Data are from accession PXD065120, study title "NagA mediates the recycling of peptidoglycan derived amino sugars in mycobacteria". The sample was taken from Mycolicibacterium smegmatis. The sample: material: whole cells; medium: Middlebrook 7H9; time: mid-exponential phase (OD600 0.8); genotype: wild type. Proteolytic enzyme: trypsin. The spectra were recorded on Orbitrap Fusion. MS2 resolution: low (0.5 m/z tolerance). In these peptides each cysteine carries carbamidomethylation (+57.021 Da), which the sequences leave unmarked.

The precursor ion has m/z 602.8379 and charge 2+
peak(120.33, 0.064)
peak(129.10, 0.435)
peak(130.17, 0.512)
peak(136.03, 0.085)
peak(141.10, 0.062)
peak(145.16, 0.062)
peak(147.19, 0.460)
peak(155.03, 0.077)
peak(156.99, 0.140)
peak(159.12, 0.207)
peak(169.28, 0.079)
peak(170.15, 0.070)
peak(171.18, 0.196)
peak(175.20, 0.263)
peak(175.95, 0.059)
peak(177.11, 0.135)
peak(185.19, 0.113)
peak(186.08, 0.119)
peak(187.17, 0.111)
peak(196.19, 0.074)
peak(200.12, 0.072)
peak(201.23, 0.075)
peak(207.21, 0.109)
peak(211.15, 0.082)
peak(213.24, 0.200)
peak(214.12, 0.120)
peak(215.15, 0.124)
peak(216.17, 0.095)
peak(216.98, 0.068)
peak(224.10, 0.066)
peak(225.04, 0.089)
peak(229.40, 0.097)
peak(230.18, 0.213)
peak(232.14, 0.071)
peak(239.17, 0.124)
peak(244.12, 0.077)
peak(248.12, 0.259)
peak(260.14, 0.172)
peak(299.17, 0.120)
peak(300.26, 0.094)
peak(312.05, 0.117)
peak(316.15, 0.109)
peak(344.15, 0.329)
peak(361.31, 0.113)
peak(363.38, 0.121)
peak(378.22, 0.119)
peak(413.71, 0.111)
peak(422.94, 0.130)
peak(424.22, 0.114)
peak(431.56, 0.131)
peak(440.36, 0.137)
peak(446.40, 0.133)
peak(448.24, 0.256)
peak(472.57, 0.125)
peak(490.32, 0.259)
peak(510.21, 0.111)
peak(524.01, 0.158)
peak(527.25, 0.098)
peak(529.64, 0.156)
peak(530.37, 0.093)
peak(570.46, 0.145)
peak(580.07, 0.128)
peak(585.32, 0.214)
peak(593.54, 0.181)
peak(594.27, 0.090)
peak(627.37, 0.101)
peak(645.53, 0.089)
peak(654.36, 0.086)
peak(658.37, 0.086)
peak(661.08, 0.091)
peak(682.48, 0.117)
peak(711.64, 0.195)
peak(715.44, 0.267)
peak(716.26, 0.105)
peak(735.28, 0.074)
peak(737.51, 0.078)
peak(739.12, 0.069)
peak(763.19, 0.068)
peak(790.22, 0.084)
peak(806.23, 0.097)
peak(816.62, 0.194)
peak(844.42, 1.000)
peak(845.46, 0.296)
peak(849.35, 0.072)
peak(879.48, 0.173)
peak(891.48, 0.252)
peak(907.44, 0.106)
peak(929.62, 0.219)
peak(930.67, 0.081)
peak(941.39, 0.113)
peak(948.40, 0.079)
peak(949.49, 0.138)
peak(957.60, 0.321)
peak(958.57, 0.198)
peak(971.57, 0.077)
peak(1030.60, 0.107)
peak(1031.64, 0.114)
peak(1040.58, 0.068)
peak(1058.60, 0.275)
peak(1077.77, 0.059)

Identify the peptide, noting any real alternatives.
* GFSRPGIELTK - 99%

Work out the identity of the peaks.
147.19 [y1] | 248.12 [y2] | 361.31 [y3] | 490.32 [y4] | 448.24 [b4] | 715.44 [b7] | 844.42 [b8] | 957.60 [b9] | 1058.60 [b10] | 129.10 [y1-H2O] | 130.17 [y1-NH3] | 230.18 [y2-H2O] | 585.32 [b6-NH3] | 1040.58 [b10-H2O] | 177.11 [a2] | 716.26 [b7+i] | 845.46 [b8+i] | 958.57 [b9+i]

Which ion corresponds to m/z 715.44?
The annotation at m/z 715.44 is b7, which stands for the first 7 residues (GFSRPGI), charge 1+.

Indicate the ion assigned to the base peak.
m/z 844.42 is labelled b8, which refers to the first 8 residues (GFSRPGIE), charge 1+.

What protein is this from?
Enoyl-CoA hydratase (echA12, I7G1B9), residues 213 to 223; it is shared, with other genes numbering 1.